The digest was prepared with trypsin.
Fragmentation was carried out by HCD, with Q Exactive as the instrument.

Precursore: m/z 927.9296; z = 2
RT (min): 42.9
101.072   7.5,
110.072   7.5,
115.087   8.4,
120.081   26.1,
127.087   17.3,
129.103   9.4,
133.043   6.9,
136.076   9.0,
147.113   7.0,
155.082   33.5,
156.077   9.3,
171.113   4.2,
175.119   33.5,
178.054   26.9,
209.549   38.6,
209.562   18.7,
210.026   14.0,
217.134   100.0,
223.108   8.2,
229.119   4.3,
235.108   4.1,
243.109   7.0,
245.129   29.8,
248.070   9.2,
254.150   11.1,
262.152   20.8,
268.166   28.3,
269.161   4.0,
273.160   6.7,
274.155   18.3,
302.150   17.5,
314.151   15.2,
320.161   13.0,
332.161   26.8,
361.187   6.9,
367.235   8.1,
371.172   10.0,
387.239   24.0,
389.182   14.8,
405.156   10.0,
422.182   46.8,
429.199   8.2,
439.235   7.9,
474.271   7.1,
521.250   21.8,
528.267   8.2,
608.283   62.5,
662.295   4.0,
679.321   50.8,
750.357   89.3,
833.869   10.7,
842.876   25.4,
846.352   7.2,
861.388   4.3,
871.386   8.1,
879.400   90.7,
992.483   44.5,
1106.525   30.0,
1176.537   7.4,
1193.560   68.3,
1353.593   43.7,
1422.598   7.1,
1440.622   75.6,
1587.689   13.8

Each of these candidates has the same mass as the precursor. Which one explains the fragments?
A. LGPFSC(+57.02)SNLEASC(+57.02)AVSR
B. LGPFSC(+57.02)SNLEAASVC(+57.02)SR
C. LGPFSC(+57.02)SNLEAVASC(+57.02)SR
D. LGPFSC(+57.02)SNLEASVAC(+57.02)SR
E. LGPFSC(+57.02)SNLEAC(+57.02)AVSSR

Answer B: LGPFSC(+57.02)SNLEAASVC(+57.02)SR. b and y ions that find a matching peak: 17 for A, 20 for B, 18 for C, 18 for D and 17 for E.

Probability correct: 99%
Fragment matches:
  217.134 int(PF-CO)
  879.400 y8
  750.357 y7
  1440.622 y13
  1193.560 y11
  608.283 y5
  679.321 y6
  422.182 y3
  992.483 y9
  1353.593 y12
  155.082 int(GP)
  175.119 y1
  1106.525 y10
  245.129 int(PF)
  268.166 b3
  332.161 int(PFS)
  120.081 imm(F)
  842.876 y15++
  521.250 y4
  262.152 y2
  302.150 int(GPF)
  127.087 int(GP-CO)
  314.151 int(PFS-H2O)
  389.182 int(GPFS)
  1587.689 y14
  833.869 y15-H2O++
  405.156 y3-NH3
  248.070 int(SC(+57.02))
  871.386 y16++
  1176.537 b11
  846.352 b8-NH3
  133.043 imm(C(cam))
  861.388 y8-H2O
  171.113 b2
  235.108 int(FS)
  662.295 b6